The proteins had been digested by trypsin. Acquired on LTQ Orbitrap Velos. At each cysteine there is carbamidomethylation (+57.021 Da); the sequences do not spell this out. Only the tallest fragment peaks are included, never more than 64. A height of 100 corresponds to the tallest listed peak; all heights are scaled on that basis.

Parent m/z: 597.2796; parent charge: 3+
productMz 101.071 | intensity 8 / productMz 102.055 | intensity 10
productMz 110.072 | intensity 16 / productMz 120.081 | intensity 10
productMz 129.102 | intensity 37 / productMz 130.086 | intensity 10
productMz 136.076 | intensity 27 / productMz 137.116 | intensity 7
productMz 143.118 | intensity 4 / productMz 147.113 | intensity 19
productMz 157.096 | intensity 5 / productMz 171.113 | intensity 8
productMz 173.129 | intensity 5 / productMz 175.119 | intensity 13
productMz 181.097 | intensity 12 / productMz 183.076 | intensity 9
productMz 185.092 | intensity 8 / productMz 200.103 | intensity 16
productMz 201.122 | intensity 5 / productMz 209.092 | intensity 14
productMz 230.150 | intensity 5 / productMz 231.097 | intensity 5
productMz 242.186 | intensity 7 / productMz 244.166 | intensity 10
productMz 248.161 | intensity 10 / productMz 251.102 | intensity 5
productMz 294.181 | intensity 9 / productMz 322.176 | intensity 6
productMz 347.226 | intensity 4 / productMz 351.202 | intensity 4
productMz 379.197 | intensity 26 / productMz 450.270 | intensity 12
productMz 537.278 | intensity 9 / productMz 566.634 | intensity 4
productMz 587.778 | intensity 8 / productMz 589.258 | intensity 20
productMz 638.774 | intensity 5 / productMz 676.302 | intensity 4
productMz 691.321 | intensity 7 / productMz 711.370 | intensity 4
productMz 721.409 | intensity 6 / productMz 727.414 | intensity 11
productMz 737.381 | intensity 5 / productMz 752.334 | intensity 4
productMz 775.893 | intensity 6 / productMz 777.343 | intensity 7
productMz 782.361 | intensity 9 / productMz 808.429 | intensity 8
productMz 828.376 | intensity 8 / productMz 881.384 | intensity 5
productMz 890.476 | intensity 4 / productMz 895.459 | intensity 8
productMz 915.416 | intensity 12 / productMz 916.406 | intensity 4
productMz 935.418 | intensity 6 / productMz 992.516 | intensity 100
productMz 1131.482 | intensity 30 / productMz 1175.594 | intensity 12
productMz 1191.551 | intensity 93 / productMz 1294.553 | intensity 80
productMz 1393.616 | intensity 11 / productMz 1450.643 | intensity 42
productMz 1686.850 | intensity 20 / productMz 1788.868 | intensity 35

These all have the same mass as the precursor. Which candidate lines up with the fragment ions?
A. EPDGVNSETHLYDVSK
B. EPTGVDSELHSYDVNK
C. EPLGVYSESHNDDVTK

Option C, EPLGVYSESHNDDVTK.

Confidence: 99%
Ion assignments:
1294.553 y11
1450.643 y13
129.102 y1-H2O
1131.482 y10
136.076 immonium Y
379.197 b4-H2O
147.113 y1
110.072 immonium H
209.092 b2-H2O
915.416 y8
1393.616 y12
102.055 a1
248.161 y2
130.086 y1-NH3
782.361 y14²⁺
828.376 y7
691.321 y6
322.176 b3-H2O
230.150 y2-H2O
638.774 y11-H2O²⁺
347.226 y3